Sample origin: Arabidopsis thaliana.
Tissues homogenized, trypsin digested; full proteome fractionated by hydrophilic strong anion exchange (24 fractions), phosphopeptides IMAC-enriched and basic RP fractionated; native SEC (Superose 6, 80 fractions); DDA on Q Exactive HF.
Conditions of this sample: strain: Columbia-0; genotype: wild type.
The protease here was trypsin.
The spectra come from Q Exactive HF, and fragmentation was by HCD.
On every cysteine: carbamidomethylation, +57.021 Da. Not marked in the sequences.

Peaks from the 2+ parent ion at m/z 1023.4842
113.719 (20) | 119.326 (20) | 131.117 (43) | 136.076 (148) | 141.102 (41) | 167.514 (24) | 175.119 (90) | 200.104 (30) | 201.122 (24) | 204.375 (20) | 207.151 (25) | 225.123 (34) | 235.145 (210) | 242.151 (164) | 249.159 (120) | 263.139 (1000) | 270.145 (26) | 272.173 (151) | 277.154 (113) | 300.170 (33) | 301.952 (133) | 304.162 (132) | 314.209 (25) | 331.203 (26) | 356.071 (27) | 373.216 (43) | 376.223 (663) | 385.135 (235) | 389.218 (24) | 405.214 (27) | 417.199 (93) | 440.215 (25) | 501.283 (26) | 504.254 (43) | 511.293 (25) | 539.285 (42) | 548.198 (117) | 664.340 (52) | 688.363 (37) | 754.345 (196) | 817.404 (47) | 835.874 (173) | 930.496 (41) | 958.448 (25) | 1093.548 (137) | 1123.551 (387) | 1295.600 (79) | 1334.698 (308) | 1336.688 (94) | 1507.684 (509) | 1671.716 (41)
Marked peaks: 175.119 [y1], 272.173 [y2], 373.216 [y3], 501.283 [y4], 664.340 [y5], 1123.551 [y9], 1295.600 [y11], 1507.684 [y13], 754.345 [y13++], 835.874 [y14++], 263.139 [b2], 376.223 [b3], 539.285 [b4], 235.145 [a2], 511.293 [a4], 249.159 [internal-YI-CO], 277.154 [internal-YI], 385.135 [internal-PDGD], 440.215 [internal-YIY], 136.076 [imm Y]
Potential peptides:
1) VYIYPDGDPNTFYQTPR [0.99]
Formula: C95H132N22O29
Theoretical neutral mass: 2044.9531 Da
Explained intensity: 69%
Backbone bonds with an ion: 10 of 16
Residues the ladder does not order: V1-Y2, P5-D6, G7-D8, P9-F12